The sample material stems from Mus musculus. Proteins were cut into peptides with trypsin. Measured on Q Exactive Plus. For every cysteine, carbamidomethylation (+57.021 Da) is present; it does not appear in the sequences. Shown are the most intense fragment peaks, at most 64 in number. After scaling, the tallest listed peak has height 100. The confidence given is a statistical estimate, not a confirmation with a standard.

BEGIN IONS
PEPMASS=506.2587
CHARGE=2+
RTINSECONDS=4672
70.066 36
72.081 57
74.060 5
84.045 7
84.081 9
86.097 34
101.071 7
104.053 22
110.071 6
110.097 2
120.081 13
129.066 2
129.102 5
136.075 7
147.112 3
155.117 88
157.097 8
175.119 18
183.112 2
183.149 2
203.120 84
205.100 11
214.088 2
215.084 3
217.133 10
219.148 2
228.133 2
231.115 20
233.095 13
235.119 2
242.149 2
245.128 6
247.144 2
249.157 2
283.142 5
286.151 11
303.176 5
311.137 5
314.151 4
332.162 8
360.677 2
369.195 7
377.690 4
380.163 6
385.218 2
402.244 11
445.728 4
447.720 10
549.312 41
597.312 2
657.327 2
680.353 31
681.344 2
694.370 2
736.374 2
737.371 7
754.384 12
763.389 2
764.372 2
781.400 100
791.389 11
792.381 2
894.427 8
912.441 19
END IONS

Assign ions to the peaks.
72.081 immonium V
74.060 immonium T
84.045 immonium Q-NH3
101.071 immonium Q
104.053 immonium M
120.081 immonium F
175.119 y1
203.120 a2
205.100 int MT-CO
215.084 int MT-H2O
219.148 int FV-CO
228.133 int VQ
231.115 b2
233.095 int MT
247.144 int FV
286.151 y2-NH3
303.176 y2
314.151 b3-H2O
332.162 b3
380.163 int TMF
385.218 y3-NH3
402.244 y3
447.720 y7-H2O(2+)
549.312 y4
680.353 y5
763.389 y6-H2O
764.372 y6-NH3
781.400 y6
894.427 y7-H2O
912.441 y7

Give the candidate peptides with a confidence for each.
1) VMTMFVQR (99%)

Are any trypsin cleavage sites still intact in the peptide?
No.

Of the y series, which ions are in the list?
y1, y2, y3, y4, y5, y6 and y7.